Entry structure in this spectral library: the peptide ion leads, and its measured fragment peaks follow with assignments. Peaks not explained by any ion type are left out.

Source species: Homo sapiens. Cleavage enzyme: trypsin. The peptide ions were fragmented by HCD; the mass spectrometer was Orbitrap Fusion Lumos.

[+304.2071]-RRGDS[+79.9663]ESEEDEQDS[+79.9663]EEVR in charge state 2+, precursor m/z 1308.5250
175.118 6 y1
274.186 13 y2
403.229 7 y3
601.292 9 y5-H3PO4
617.416 9 b2
772.437 7 b4-NH3
789.463 23 b4
844.377 4 y7-H3PO4
858.485 5 b5-H3PO4
910.402 4 b13-H3PO4++
973.418 19 y8-H3PO4
987.527 5 b6-H3PO4
1217.488 5 y10-H3PO4
1259.534 100 precursor-H3PO4++
1433.565 4 y12-H3PO4
1447.665 9 b10-H3PO4
1562.599 4 y13-H3PO4
1729.606 5 y14-H3PO4
1784.746 4 b12-H2O
1819.787 6 b13-H3PO4
1899.778 6 b13-H2O
Estimated confidence: good, 90%
Other possibilities: [+304.2071]-RRGDS[+79.9663]ES[+79.9663]EEDEQDSEEVR (speculative, 5%)

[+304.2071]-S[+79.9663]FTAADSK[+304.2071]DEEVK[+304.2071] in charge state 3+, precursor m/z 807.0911
305.214 9 intact tag
451.320 17 y1
521.304 4 b2-H3PO4
550.388 6 y2
622.351 3 b3-H3PO4
678.404 2 y6++
679.430 4 y3
693.388 3 b4-H3PO4
699.897 3 b8-H3PO4++
721.920 13 y7++
757.409 5 b9-H3PO4++
757.911 6 b9-H3PO4++ isotope
764.424 3 b5-H3PO4
774.431 100 precursor-H3PO4+++
779.434 3 y8++
779.935 3 y8++ isotope
801.086 4 precursor-H2O+++
814.950 4 y9++
821.932 2 b10-H3PO4++
822.432 3 b10-H3PO4++ isotope
850.469 6 y10++
879.451 10 b6-H3PO4
886.452 7 b11-H3PO4++
900.994 4 y11++
923.499 6 y5
935.986 6 b12-H3PO4++
974.527 3 y12++
975.029 6 y12++ isotope
977.429 4 b6
Estimated confidence: firm, 98%

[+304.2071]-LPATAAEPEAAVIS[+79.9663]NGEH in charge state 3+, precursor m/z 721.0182
156.077 19 y1
199.107 19 internal EP-CO
201.087 15 internal AE
227.102 36 internal EP
298.139 35 internal AEP
341.181 6 internal PATA
342.140 11 y3
369.176 24 internal AAEP
390.304 11 a1
418.298 100 b1
468.245 11 internal PEAAV
525.204 17 y5-H3PO4
553.267 10 y11-H3PO4++
586.388 32 b3
638.288 31 y6-H3PO4
669.425 54 b4-H2O
687.435 40 b4
737.356 19 y7-H3PO4
740.460 6 b5-H2O
758.472 39 b5
808.393 14 y8-H3PO4
829.509 32 b6
879.429 18 y9-H3PO4
930.556 7 a7
958.551 75 b7
1008.472 7 y10-H3PO4
1105.523 40 y11-H3PO4
Estimated confidence: firm, 99%

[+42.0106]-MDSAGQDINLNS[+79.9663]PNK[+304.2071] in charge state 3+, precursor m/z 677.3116
146.063 32 a1
174.058 57 b1
175.071 11 internal DS-CO
185.055 23 internal DS-H2O
186.087 7 internal GQ
200.139 7 internal IN-CO
201.123 7 internal DI-CO
203.066 7 internal DS
228.134 13 internal IN
229.118 4 internal DI
244.093 6 internal QD
289.085 44 b2
301.114 24 internal GQD
305.214 7 intact tag
323.198 5 y3-NH3++
331.124 5 internal DSAG
331.711 31 y3++
343.161 15 internal DIN
348.122 11 a3
358.106 76 b3-H2O
366.222 36 y4-H3PO4++
372.151 9 internal AGQD
376.117 21 b3
414.198 4 internal GQDI
423.243 26 y5-H3PO4++
429.143 36 b4-H2O
447.154 9 b4
451.320 41 y1
456.245 5 internal DINL
504.175 5 b5
536.806 9 y7-H3PO4++
548.337 6 y2-NH3
565.363 29 y2
593.349 6 y8-H3PO4++
650.862 7 y9-H3PO4++
662.415 100 y3
731.436 38 y4-H3PO4
743.401 7 y11-H3PO4++
845.478 59 y5-H3PO4
943.455 8 y5
958.562 10 y6-H3PO4
1072.604 14 y7-H3PO4
1170.581 4 y7
Estimated confidence: firm, 99%